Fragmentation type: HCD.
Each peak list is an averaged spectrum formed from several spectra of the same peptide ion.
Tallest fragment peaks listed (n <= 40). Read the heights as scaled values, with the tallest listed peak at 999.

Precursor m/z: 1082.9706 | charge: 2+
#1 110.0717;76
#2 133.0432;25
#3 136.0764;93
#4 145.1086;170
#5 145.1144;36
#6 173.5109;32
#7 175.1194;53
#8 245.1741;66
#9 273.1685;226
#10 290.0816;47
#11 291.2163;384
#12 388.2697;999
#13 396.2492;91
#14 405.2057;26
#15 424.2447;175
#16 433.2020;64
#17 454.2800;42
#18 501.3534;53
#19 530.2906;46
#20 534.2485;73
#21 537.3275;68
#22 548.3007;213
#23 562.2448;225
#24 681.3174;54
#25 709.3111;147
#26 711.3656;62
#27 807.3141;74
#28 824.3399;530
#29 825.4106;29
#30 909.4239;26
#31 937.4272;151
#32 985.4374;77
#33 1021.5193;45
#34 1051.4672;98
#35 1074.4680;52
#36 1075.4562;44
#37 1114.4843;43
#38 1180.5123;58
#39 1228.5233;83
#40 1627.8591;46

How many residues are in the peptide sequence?
Residue count: 14.

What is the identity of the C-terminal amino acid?
Lysine (K).

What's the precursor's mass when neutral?
Neutral mass = 2 × (m/z − 1.00728) = 2163.927 Da.

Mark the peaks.
133.0432 is C(cam) immonium, 136.0764 is Y immonium, 145.1086 is cleaved tag, 245.1741 is a1, 273.1685 is b1, 290.0816 is int C(+57.02)E, 291.2163 is y1, 388.2697 is y2, 405.2057 is a2, 433.2020 is b2, 530.2906 is y3-H2O, 534.2485 is a3, 548.3007 is y3, 562.2448 is b3, 681.3174 is a4, 709.3111 is b4, 711.3656 is y4, 807.3141 is b5-NH3, 824.3399 is b5, 825.4106 is y5, 909.4239 is a6, 937.4272 is b6, 985.4374 is y6, 1051.4672 is b7, 1074.4680 is precursor-NH3++, 1114.4843 is y7, 1180.5123 is b8, 1228.5233 is y8

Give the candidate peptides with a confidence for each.
1) (+144.10)-QC(+57.02)EFDINEC(+57.02)NYC(+57.02)PK(+144.10) (high, 99%)

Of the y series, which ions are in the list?
y1, y2, y3, y4, y5, y6, y7 and y8.